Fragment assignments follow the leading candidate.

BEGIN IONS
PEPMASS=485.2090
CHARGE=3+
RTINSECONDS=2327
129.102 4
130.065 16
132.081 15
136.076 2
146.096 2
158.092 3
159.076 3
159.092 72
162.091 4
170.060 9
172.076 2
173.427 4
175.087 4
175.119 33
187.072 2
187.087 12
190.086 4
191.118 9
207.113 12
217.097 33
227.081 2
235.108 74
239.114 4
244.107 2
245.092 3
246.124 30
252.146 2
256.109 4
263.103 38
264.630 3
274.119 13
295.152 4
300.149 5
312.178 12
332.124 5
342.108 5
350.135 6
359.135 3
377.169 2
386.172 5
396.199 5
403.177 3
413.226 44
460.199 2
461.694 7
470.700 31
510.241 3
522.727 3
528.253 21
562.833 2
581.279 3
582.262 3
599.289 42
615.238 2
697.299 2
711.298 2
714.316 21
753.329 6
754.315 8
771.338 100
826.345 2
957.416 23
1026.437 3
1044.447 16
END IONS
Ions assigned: y1 (175.12), y2 (312.18), y3 (413.23), y3(2+) (207.11), y4 (528.25), y4(2+) (264.63), y5 (599.29), y5(2+) (300.15), y6 (714.32), y7 (771.34), y7(2+) (386.17), y8 (957.42), y9 (1044.45), y9(2+) (522.73), b2 (263.10), y1-17 (158.09), y2-17 (295.15), y3-17 (396.20), y4-18 (510.24), y5-18 (581.28), y5-17 (582.26), y7-18 (753.33), y7-17 (754.32), y7-18(2+) (377.17), y8-17(2+) (470.70), y9-18 (1026.44), b2-18 (245.09), a2 (235.11), int DA-28 (159.08), int DA (187.07), int TH (239.11), int WG (244.11), int SW-28 (246.12), int SW-18 (256.11), int SW (274.12), int DFS-18 (332.12), int DFS (350.14), int WGD (359.14), W immonium (159.09)
Likeliest peptide: FDFSWGDADTHR [very high]
Molecular formula: C65H84N18O21; Calculated mass: 1452.6058 Da; Explained intensity: 82%; Backbone bonds with an ion: 10 of 11; Neutral mass: 1452.605 Da; Stretches of unproven order: F1-D2

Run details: The proteins were cleaved with trypsin. Spectra were recorded on Orbitrap Fusion using HCD fragmentation.